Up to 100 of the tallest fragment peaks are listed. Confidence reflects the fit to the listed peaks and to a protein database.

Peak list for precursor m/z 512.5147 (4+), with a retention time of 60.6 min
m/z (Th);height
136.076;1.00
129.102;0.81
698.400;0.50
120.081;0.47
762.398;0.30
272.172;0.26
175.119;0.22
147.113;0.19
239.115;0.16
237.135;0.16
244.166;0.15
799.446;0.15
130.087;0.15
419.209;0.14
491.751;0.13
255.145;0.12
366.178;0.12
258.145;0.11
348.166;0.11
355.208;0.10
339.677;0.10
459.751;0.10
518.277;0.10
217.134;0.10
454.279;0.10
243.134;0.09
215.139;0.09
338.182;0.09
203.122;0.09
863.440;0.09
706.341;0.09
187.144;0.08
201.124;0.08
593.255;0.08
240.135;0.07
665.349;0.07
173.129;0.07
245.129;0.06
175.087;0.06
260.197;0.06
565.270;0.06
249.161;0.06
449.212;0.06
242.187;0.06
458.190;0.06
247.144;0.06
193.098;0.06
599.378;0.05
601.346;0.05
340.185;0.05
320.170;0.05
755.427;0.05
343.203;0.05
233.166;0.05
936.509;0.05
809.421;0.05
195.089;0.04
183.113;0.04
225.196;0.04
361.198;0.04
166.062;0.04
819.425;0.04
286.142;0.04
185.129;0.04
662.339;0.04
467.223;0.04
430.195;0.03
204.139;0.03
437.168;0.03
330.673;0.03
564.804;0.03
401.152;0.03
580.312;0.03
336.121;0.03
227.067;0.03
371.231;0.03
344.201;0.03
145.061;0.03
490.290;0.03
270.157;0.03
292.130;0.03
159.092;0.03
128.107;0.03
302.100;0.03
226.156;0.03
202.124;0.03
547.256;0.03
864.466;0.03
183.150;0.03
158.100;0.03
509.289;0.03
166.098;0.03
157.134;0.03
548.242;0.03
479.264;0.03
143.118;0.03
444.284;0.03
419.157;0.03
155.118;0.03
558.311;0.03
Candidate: IKEDGYLEVHTPFVM(ox)PR, 99%
Mods: oxidation on M15
Elemental formula: C93H143N23O27S
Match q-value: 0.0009
Protein match: Threonine--tRNA ligase (thrS, Q73NR2)
Measured neutral mass: 2046.030 Da
Residues whose order the peaks leave open: I1-K2, D4-Y6, E8-H10
Peak identities: immonium F (120.081), immonium Y (136.076), y1 (175.119), b2 (242.187), y2-NH3 (255.145), y2 (272.172), int EDG (302.100), int VHT-H2O (320.170), int DGY (336.121), int VHT (338.182), int EVH-H2O (348.166), y3-CH4SO (355.208), int EVH (366.178), b3 (371.231), y3 (419.209), int KEDG (430.195), y4-CH4SO (454.279), int EVHT (467.223), int LEVH (479.264), y8-H2O++ (491.751), y4 (518.277), y5-CH4SO (601.346), y5 (665.349), y6-CH4SO (698.400), b6 (706.341), y6 (762.398), y7-CH4SO (799.446), b7 (819.425), y7 (863.440), y8-CH4SO (936.509)

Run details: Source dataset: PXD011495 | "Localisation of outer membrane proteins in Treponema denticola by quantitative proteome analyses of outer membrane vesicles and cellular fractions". Sample origin: Treponema denticola ATCC 35405. SDS-PAGE for 6 min, in-gel trypsin digestion, Orbitrap (Q Exactive) LC-MS/MS, label-free quantification with MaxQuant. Sample conditions: strain: ATCC 35405. The peptides result from digestion with trypsin. Setup: Q Exactive, HCD.